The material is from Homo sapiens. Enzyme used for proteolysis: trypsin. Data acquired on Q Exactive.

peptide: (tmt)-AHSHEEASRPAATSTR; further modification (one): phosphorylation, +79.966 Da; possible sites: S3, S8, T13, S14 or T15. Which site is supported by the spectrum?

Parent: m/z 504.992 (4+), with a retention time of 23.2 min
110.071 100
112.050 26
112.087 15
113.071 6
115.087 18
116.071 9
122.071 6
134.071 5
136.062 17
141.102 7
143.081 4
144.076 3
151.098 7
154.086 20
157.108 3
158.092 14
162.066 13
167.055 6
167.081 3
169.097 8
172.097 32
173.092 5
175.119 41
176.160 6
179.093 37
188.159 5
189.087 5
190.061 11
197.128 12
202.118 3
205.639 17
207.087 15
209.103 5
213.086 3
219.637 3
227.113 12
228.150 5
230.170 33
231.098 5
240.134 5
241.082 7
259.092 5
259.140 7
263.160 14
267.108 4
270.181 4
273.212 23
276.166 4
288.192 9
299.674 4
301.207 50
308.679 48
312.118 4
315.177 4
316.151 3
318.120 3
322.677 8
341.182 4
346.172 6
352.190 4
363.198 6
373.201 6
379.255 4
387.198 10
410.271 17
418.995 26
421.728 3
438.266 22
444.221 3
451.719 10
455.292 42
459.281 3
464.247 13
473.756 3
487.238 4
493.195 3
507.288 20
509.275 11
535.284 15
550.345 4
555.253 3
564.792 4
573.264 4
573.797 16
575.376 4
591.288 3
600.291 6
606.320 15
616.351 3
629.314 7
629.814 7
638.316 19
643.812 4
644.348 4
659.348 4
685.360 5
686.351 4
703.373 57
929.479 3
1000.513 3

For y10^2 at 509.275, y11^2 at 573.797 and y12^2 at 638.316, S3 gives a match and placement on S8 gives none. There is a fit between y11^2 at 573.797, y12^2 at 638.316 and y7 at 703.373 and S3, and none between y11^2 at 573.797, y12^2 at 638.316 and y7 at 703.373 and T13. On the basis of y11^2 at 573.797, y12^2 at 638.316 and y7 at 703.373, the site that fits is S3, not S14. S3 bears the modification, and the peptide is (tmt)-AHS(ph)HEEASRPAATSTR.

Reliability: secure, 99%
Ion assignments: imm. H at 110.07, imm. R-17 at 112.09, int. AA-28 at 115.09, int. PA-28 at 141.10, int. AA at 143.08, y1-18 at 157.11, y1-17 at 158.09, int. PA at 169.10, int. AT at 173.09, y1 at 175.12, int. TS at 189.09, b2^2 at 219.64, cleaved tag at 230.17, int. EE-28 at 231.10, int. PAA at 240.13, int. EE-18 at 241.08, int. EE at 259.09, y2-17 at 259.14, int. HE at 267.11, a1 at 273.21, y2 at 276.17, b1 at 301.21, int. ASR at 315.18, b4-98^2 at 322.68, int. PAAT at 341.18, y3-17 at 346.17, y7^2 at 352.19, y3 at 363.20, b5-98^2 at 387.20, a2 at 410.27, y8-17^2 at 421.73, b2 at 438.27, int. EASR at 444.22, b6-98^2 at 451.72, y4 at 464.25, y9^2 at 473.76, b7-98^2 at 487.24, b3-98 at 507.29, y10^2 at 509.28, y5 at 535.28, y11-18^2 at 564.79, y11^2 at 573.80, y6 at 606.32, y12-18^2 at 629.31, y12-18^2 isotope at 629.81, y12^2 at 638.32, b4-98 at 644.35, y7-18 at 685.36, y7-17 at 686.35, y7 at 703.37, y9-17 at 929.48, y10-17 at 1000.51